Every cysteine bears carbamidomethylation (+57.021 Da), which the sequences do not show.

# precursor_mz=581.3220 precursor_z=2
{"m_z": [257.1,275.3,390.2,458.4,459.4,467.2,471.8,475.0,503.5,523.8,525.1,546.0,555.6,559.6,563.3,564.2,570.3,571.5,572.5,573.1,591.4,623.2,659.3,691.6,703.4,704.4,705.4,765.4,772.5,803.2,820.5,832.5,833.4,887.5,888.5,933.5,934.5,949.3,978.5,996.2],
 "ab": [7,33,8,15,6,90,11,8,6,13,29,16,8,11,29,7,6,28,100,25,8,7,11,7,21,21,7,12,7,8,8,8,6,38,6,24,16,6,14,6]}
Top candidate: LDTESLLDKK [confident, 99%]
Calculated mass: 1160.6289 Da | Precursor error: +0.5 ppm | Share of listed intensity explained: 64% | Bonds covered: 7 of 9 | Protein match: NAD-dependent epimerase/dehydratase domain-containing protein (KP509_11G048000, A0A8T2TU57) | Location: 211-220 | Species: Ceratopteris richardii | Observed mass: 1160.629 Da
Labelled peaks:
* 257.1 = y2-H2O
* 275.3 = y2
* 390.2 = y3
* 458.4 = y8-H2O++
* 467.2 = y8++
* 503.5 = y4
* 525.1 = y9++
* 572.5 = prec-H2O++
* 573.1 = prec-NH3++
* 659.3 = b6
* 703.4 = y6
* 772.5 = b7
* 832.5 = y7
* 887.5 = b8
* 888.5 = b8 M+1
* 933.5 = y8
* 934.5 = y8 M+1

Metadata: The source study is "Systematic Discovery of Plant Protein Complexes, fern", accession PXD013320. The sample was sourced from Ceratopteris richardii. The sample: run type: fraction series; material: frond extract; extract: native extract, size exclusion chromatography. The digesting enzyme was trypsin. Instrument: Orbitrap Fusion. Low-resolution MS/MS; allow 0.5 m/z on fragment masses.